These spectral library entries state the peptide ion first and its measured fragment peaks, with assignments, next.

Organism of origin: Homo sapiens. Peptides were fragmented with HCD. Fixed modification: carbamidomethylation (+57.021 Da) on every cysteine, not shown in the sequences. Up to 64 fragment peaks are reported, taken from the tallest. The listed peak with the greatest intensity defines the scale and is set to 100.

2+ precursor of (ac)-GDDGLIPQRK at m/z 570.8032
120.080	3	?
129.102	7	y1-H2O
130.086	3	y1-NH3
147.112	6	y1
157.060	3	?
175.118	3	?
185.054	2	?
202.082	8	?
215.066	9	b2
231.060	2	internal DD
240.097	3	?
264.665	2	?
270.070	2	?
278.152	2	?
284.008	3	?
286.140	4	internal DGL
288.082	10	internal DDG
303.212	2	y2
321.207	2	y5^2
330.092	7	b3
369.103	3	b4-H2O
382.219	4	internal PQR
387.114	71	b4
400.230	18	?
406.260	6	y7^2
431.272	2	y3
454.193	3	?
463.774	5	y8^2
472.202	5	a5
482.189	2	b5-H2O
500.198	29	b5
510.313	2	y4-H2O
511.298	4	y4-NH3
513.314	5	?
528.324	100	y4
553.311	1	?
561.800	2	precursor-H2O^2
611.755	3	?
612.240	2	?
613.282	2	b6
630.758	2	?
641.408	26	y5
662.279	3	?
681.786	2	?
683.414	2	?
690.788	8	?
754.496	5	y6
756.312	4	?
798.448	2	?
811.512	8	y7
812.504	3	?
926.543	2	y8
Confidence in the match: 99%